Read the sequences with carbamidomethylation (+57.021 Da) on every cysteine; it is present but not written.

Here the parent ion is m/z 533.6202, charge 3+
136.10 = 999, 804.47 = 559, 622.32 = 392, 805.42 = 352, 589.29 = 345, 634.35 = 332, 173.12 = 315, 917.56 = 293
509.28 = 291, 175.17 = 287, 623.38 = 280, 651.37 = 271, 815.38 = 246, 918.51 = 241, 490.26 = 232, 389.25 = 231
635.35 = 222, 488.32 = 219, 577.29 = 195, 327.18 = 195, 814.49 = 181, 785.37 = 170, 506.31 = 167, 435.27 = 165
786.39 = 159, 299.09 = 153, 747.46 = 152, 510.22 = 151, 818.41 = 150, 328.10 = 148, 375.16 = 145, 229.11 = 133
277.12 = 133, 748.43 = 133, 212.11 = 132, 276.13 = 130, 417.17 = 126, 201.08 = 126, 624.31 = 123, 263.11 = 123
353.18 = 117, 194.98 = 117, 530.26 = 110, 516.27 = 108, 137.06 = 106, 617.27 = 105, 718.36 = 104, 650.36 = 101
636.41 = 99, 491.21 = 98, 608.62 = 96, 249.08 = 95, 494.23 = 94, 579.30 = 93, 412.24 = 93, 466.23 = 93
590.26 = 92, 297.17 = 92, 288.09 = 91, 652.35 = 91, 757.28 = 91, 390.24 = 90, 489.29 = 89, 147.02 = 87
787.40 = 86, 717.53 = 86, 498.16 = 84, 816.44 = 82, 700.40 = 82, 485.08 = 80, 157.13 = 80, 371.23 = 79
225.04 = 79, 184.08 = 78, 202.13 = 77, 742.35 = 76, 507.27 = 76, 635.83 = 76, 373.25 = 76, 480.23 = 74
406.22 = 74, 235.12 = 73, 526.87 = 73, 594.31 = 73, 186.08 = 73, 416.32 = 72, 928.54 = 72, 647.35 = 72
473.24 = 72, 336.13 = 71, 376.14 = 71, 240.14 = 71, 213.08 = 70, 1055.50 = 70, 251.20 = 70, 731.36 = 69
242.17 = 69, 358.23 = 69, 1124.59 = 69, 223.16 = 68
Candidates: {"KPAPDIYYYVLEK": "99%"}
Molecular formula: C78H115N15O21; Monoisotopic mass: 1597.8392 Da; Error: -0.3 ppm; Intensity explained: 25%; Backbone bonds with an ion: 9 of 12; Neutral mass: 1597.839 Da; Order not shown by the fragments: K1-A3, P4-D5
Peak identities: 136.10 imm(Y); 622.32 b6; 634.35 y5-NH3; 509.28 b5; 651.37 y5; 389.25 y3; 488.32 y4; 814.49 y6; 785.37 b7; 276.13 y2; 297.17 b3; 652.35 y5 isotope; 147.02 y1; 371.23 y3-H2O; 480.23 y7-H2O 2+

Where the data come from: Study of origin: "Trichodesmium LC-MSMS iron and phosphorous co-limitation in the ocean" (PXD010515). The sample was sourced from Trichodesmium erythraeum IMS101. Conditions of this sample: strain: IMS101. Digested with trypsin. The peptides were measured on Orbitrap Fusion. Low-resolution MS/MS; allow 0.5 m/z on fragment masses.